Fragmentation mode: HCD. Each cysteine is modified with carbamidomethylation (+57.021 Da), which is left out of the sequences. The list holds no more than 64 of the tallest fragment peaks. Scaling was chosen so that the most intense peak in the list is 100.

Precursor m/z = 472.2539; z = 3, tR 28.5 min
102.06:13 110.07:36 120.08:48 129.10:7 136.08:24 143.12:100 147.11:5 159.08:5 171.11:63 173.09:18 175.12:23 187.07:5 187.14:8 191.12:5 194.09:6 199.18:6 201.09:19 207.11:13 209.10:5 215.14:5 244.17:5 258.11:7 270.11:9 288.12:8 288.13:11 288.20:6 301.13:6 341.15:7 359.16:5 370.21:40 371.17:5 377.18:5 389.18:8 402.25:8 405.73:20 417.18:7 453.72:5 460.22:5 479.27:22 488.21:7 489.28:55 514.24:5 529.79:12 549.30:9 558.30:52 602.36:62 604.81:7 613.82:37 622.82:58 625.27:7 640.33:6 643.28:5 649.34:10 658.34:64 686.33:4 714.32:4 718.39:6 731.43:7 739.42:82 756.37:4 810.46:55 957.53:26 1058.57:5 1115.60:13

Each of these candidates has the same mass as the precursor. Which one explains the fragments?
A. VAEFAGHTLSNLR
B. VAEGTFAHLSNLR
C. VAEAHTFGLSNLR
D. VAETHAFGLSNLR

B
b and y ions with a match: 10 for A, 18 for B, 11 for C and 11 for D.

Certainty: 99%
Peak labels: 143.12 a2; 739.42 y6; 658.34 y12^2; 171.11 b2; 602.36 y5; 622.82 y11^2; 810.46 y7; 489.28 y4; 558.30 y10^2; 120.08 imm F; 370.21 y6^2; 613.82 y11-18^2; 110.07 imm H; 957.53 y8; 175.12 y1; 479.27 y8^2; 405.73 y7^2; 201.09 int(AE); 173.09 int(AE-28); 102.06 imm E; 1115.60 y10; 529.79 y9^2; 649.34 y12-18^2; 549.30 y10-18^2; 270.11 int(EGT-18); 288.12 int(EGT); 402.25 y3; 258.11 int(AEG); 288.20 y2; 159.08 int(GT); 187.07 int(EG); 209.10 int(AH); 377.18 int(GTFA); 1058.57 y9; 359.16 int(AEGT)